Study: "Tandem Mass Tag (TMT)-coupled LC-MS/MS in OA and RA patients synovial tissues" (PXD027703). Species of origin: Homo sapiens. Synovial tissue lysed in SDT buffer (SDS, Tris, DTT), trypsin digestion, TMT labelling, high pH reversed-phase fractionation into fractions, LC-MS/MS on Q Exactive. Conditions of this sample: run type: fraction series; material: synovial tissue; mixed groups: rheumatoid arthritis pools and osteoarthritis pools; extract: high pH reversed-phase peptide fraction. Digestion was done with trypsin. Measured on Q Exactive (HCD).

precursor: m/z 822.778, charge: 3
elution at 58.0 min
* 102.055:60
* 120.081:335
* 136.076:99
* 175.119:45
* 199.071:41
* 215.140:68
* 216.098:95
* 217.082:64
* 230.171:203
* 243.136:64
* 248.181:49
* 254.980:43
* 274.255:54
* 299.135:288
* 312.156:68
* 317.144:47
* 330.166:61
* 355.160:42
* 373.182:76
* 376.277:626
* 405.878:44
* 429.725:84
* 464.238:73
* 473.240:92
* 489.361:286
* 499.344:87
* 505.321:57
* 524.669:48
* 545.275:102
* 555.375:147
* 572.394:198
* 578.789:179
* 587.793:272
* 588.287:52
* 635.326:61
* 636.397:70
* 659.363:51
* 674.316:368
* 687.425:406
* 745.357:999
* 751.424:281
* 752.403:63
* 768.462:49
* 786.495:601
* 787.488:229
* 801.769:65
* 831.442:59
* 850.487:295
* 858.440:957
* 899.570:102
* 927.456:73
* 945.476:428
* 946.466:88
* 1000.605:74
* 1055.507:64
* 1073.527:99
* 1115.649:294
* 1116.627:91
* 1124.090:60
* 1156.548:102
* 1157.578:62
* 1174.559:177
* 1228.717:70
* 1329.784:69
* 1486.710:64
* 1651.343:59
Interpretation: [TMT6plex]-DAEEAISQTIDTIVDM[Oxidation]IK[TMT6plex] [confident]
Chemical formula: C100[13C]8H182N22[15N]2O38S; Intensity explained: 71%; Bond coverage: 12 of 17; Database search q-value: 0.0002; From protein: Collagen alpha-1(VI) chain (COL6A1, P12109); Protein positions: 223-240; Taxon: Homo sapiens
Marked peaks: {"102.06": "E immonium", "199.07": "int. DT-H2O", "215.14": "int. TI", "216.10": "int. SQ", "217.08": "int. DT", "230.17": "tag ion", "299.14": "int. SQT-H2O", "312.16": "int. TID-H2O", "317.14": "int. SQT", "330.17": "int. TID", "376.28": "y1", "489.36": "y2", "545.28": "b3", "572.39": "y3-CH4SO", "636.40": "y3", "674.32": "b4", "687.43": "y4-CH4SO", "745.36": "b5", "751.42": "y4", "786.50": "y5-CH4SO", "850.49": "y5", "858.44": "b6", "927.46": "b7-H2O", "945.48": "b7", "1055.51": "b8-H2O", "1073.53": "b8", "1115.65": "y8-CH4SO", "1156.55": "b9-H2O", "1174.56": "b9", "1329.78": "y10-CH4SO", "1486.71": "b12-NH3"}